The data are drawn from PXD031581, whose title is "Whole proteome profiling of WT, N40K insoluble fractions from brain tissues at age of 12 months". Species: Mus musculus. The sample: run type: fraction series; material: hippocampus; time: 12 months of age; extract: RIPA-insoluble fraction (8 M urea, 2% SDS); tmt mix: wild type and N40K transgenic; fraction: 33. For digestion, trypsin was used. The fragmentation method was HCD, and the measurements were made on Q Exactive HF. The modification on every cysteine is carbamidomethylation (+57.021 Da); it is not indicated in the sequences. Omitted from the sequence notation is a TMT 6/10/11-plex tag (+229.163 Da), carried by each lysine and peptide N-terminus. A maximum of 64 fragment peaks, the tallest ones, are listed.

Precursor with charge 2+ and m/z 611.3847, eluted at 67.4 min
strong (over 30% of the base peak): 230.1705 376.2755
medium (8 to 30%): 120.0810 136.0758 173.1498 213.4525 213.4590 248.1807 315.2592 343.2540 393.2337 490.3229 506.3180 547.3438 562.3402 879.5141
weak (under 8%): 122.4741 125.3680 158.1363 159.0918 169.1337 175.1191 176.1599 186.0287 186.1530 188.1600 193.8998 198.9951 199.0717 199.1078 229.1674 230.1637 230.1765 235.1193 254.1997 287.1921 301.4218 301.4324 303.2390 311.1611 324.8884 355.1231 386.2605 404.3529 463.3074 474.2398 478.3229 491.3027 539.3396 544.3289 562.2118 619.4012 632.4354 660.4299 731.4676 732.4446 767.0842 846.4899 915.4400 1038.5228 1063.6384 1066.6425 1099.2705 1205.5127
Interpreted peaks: 120.08 [immonium F]; 230.17 [intact tag]; 315.26 [a1]; 343.25 [b1]; 376.28 [y1]; 490.32 [b2]; 491.30 [y2]; 544.33 [y3-18]; 547.34 [b3]; 562.34 [y3]; 632.44 [a4]; 660.43 [b4]; 731.47 [b5]; 732.44 [y5]; 846.49 [b6]; 879.51 [y6]
Sequence: LFGIADK (99%)
PTMs: only the fixed ones
Molecular formula: C52[13C]8H98N10[15N]2O14
Calculated mass: 1220.7535 Da
Matched intensity: 54%
Protein's organism: Mus musculus
Neutral mass: 1220.755 Da
Order not shown by the fragments: none